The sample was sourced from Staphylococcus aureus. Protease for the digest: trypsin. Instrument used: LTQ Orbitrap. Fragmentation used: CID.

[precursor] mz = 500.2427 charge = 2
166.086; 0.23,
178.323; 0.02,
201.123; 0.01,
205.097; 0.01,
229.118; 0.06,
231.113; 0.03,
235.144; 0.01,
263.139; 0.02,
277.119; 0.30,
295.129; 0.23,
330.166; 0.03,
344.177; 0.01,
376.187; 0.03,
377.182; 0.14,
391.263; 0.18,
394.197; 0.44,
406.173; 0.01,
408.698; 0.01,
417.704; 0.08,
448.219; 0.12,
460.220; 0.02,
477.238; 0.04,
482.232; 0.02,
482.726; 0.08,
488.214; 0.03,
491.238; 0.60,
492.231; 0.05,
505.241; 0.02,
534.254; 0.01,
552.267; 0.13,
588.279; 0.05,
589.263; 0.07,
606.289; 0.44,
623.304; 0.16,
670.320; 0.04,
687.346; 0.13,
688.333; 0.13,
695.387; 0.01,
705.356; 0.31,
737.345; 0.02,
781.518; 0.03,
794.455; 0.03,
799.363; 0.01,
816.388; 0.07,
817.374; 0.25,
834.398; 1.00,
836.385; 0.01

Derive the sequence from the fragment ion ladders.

The precursor ion at m/z 500.2427 carries charge 2+, so its neutral mass is 998.471 Da.

y series | from C-terminus | start H2O + H+ (19.018):
y1 166.086: +147.068 = F
y2 295.129: +129.043 = E
y3 394.197: +99.068 = V
y5 552.267: +158.070 = a mass that would fit A + S, or G + T
y6 623.304: +71.037 = A
y7 737.345: +114.041 = N
Gap from the last y ion to MH+: 262.13 = a mass that would fit V + Y

b series, N-terminal residue first, counted from a proton (1.007):
b2 263.139: +262.132 = a mass that would fit V + Y
b3 377.182: +114.043 = N
b4 448.219: +71.037 = A
b5 505.241: +57.022 = G
b6 606.289: +101.048 = T
b7 705.356: +99.067 = V
b8 834.398: +129.042 = E
Delta (MH+ - H2O - last b): 147.07 = F

So far the sequence reads [262.132 Da]NAGTVEF, with masses in place of the unread parts.

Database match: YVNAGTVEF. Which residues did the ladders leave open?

YV accounts for the 262.132 gap (calc. 262.132).
The whole peptide comes to 998.471 Da, against 998.471 measured.

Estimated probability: 99%
Assignments: 166.086 y1, 295.129 y2, 394.197 y3, 552.267 y5, 623.304 y6, 737.345 y7, 263.139 b2, 377.182 b3, 448.219 b4, 505.241 b5, 606.289 b6, 705.356 b7, 834.398 b8, 277.119 y2-H2O, 376.187 y3-H2O, 477.238 y4-H2O, 534.254 y5-H2O, 488.214 b5-NH3, 588.279 b6-H2O, 589.263 b6-NH3, 687.346 b7-H2O, 688.333 b7-NH3, 816.388 b8-H2O, 817.374 b8-NH3, 235.144 a2, 491.238 prec-H2O^2, 201.123 int TV, 229.118 int VE, 330.166 int TVE